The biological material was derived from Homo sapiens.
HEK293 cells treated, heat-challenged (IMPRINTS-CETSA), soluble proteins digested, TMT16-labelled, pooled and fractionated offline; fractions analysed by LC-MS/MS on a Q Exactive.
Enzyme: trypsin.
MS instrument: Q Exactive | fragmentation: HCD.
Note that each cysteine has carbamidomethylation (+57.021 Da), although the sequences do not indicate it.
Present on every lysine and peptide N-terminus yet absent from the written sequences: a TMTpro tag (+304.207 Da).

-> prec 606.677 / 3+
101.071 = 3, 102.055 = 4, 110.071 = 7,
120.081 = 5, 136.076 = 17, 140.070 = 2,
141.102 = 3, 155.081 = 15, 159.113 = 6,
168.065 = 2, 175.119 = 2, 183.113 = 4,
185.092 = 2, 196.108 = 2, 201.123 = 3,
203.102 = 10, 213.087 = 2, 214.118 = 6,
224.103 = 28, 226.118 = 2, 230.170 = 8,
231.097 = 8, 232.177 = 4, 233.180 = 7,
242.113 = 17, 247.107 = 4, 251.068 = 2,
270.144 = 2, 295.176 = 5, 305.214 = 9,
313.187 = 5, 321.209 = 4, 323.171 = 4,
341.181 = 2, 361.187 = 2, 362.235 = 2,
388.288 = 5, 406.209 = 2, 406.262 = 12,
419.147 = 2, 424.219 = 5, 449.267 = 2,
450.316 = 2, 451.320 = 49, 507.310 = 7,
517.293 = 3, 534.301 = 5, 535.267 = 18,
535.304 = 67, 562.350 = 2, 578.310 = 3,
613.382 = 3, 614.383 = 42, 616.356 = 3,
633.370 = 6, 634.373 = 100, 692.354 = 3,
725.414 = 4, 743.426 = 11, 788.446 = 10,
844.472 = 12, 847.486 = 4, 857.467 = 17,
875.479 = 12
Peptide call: TEVPGSVTEYK, secure
Modifications: only the fixed ones; Chemical formula: C69[13C]14H134N14[15N]4O26; Theoretical neutral mass: 1817.0068 Da; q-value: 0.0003; From protein: Mannose-6-phosphate isomerase (MPI, P34949); Position in protein: 350-360; Species: Homo sapiens; Precursor neutral mass: 1817.009 Da
Matched peaks: 102.055 Imm-E; 136.076 Imm-Y; 155.081 int PG; 183.113 int VT-H2O; 201.123 int VT; 203.102 int TE-CO; 213.087 int TE-H2O; 224.103 int PGS-H2O; 231.097 int TE; 242.113 int PGS; 305.214 cleaved tag; 341.181 int VPGS; 406.262 b1; 451.320 y1; 507.310 a2; 517.293 b2-H2O; 535.304 b2; 614.383 y2; 616.356 b3-H2O; 634.373 b3; 725.414 y3-H2O; 743.426 y3; 788.446 b5; 844.472 y4; 847.486 a6; 857.467 b6-H2O; 875.479 b6